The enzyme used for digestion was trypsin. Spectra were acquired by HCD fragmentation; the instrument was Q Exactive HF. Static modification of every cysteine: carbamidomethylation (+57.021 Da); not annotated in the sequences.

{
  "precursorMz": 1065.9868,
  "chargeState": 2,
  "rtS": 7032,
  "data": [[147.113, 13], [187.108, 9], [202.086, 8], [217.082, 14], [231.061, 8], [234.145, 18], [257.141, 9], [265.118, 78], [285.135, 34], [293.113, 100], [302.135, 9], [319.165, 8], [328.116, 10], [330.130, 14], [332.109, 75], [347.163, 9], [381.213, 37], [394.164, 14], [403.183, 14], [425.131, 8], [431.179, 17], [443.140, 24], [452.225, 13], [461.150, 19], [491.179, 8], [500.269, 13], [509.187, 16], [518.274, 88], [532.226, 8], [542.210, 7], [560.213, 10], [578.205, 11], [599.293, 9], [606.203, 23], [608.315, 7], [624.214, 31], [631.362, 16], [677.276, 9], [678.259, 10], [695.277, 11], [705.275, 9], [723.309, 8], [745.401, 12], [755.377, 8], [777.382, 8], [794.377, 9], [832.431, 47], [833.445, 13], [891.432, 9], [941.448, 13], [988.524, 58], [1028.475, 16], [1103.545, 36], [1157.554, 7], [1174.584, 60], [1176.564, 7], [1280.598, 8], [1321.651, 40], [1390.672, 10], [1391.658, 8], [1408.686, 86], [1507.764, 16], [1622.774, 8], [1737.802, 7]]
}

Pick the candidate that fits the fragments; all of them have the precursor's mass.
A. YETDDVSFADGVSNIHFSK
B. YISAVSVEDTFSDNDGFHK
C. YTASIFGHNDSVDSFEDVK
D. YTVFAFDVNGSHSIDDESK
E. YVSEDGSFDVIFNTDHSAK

A

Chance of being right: 0.99
Fragment ions: 147.113 = y1; 234.145 = y2; 381.213 = y3; 518.274 = y4; 631.362 = y5; 745.401 = y6; 832.431 = y7; 988.524 = y9; 1103.545 = y10; 1174.584 = y11; 1321.651 = y12; 1408.686 = y13; 1507.764 = y14; 1622.774 = y15; 1737.802 = y16; 293.113 = b2; 394.164 = b3; 509.187 = b4; 624.214 = b5; 500.269 = y4-H2O; 1157.554 = y11-NH3; 1390.672 = y13-H2O; 1391.658 = y13-NH3; 491.179 = b4-H2O; 606.203 = b5-H2O; 705.275 = b6-H2O; 265.118 = a2; 187.108 = internal VS; 217.082 = internal TD; 231.061 = internal DD; 257.141 = internal HF-CO; 285.135 = internal HF; 302.135 = internal DVS; 330.130 = internal DDV; 332.109 = internal TDD; 431.179 = internal TDDV; 452.225 = internal SNIH; 461.150 = internal ETDD